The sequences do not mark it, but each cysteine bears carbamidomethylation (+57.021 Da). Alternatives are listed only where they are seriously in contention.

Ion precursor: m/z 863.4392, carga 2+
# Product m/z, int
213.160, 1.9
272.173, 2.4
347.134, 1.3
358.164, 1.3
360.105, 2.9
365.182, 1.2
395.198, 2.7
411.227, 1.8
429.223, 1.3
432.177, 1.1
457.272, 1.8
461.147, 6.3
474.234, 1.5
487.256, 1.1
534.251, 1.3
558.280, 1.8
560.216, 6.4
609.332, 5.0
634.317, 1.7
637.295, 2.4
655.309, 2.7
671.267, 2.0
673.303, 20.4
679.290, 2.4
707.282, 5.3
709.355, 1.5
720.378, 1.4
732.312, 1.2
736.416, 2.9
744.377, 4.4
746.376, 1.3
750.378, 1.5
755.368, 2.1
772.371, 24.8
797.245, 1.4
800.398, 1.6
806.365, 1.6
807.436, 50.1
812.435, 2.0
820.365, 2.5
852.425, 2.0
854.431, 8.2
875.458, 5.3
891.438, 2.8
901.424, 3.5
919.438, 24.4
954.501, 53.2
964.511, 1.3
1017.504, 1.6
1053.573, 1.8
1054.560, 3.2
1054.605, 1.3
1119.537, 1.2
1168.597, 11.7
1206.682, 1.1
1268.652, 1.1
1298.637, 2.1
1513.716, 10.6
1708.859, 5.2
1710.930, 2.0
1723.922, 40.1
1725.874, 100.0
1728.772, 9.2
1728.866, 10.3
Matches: {"LVTDEDVFPTK[hydroxyisobutyryl]YGR": "90%"}
Modified residues: hydroxyisobutyrylation on K11
Formula: C78H120N18O26
Calculated mass: 1724.8621 Da
Mass error: +1.0 ppm
Share of listed intensity explained: 69%
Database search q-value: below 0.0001
Protein's organism: Mus musculus
Labelled peaks:
1725.874,precursor
954.501,y7
807.436,y6
772.371,b7
919.438,b8
673.303,b6
1168.597,y9
1513.716,y12
854.431,precursor-H2O(2+)
461.147,internal-TDED
609.332,y4
744.377,a7
901.424,b8-H2O
360.105,internal-DED
891.438,a8
213.160,b2
1053.573,y8
558.280,b5
411.227,b4-H2O

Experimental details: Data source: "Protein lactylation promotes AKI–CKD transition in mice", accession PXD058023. This sample is of Mus musculus origin. Sample details: material: kidney. For digestion, trypsin was used. The mass spectrometer used for acquisition was timsTOF Pro. Where isotope peaks gave a fragment's charge, it was converted to its singly charged m/z.